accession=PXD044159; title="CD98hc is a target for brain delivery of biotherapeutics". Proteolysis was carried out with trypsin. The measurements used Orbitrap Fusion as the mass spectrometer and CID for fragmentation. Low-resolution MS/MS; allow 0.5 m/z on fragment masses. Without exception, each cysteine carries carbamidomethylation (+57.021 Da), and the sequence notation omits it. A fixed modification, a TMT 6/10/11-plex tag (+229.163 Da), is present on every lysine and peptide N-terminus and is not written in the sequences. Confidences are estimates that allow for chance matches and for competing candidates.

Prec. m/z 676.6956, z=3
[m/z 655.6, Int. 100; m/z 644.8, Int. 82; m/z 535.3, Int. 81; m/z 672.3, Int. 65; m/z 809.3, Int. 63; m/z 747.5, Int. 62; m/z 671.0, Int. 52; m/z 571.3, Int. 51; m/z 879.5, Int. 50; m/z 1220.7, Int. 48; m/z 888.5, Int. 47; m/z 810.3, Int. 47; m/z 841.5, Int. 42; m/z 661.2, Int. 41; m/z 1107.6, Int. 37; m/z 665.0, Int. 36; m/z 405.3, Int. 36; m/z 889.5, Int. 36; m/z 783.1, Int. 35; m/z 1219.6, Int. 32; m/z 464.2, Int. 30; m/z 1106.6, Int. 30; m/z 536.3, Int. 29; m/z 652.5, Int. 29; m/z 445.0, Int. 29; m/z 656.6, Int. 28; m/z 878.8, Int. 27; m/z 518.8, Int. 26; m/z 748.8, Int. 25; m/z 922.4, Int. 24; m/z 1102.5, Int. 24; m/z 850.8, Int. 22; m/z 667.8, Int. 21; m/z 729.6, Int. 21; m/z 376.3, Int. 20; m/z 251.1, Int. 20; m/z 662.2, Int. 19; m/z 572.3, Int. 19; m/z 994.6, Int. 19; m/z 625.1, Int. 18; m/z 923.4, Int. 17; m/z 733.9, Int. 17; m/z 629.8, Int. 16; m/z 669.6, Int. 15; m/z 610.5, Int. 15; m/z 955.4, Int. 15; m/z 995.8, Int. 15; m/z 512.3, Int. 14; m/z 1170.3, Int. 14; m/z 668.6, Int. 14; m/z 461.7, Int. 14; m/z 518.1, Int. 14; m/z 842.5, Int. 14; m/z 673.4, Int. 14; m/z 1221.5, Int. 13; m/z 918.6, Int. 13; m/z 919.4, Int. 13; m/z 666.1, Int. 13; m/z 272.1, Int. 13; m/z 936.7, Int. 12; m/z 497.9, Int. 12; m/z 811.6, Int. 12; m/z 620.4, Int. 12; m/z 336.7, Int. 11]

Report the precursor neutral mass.
2027.065 Da, which is the difference m/z − 1.00728 multiplied by 3.

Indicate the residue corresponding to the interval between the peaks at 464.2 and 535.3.
The separation is 71.1, consistent with alanine (A) at residue mass 71.0.

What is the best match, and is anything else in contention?
DLLPYGFAIHHAGMTR - 0.99

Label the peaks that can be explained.
- y6^2, 336.7
- y7^2, 405.3
- y8^2, 461.7
- y4, 464.2
- y5, 535.3
- y5+i, 536.3
- b3, 571.3
- b3+i, 572.3
- b9^2, 610.5
- precursor-H2O^3, 671.0
- y6, 672.3
- y6+i, 673.4
- y13^2, 729.6
- b11^2, 747.5
- b12^2, 783.1
- y7, 809.3
- b6, 888.5
- b15-H2O^2, 918.6
- y8, 922.4
- y8+i, 923.4
- b8, 1106.6
- b9, 1219.6

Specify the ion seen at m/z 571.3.
That peak, m/z 571.3, is b3: the first 3 residues (DLL), charge 1+.

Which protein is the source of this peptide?
U5 small nuclear ribonucleoprotein 200 kDa helicase (SNRNP200, O75643), residues 776 to 791.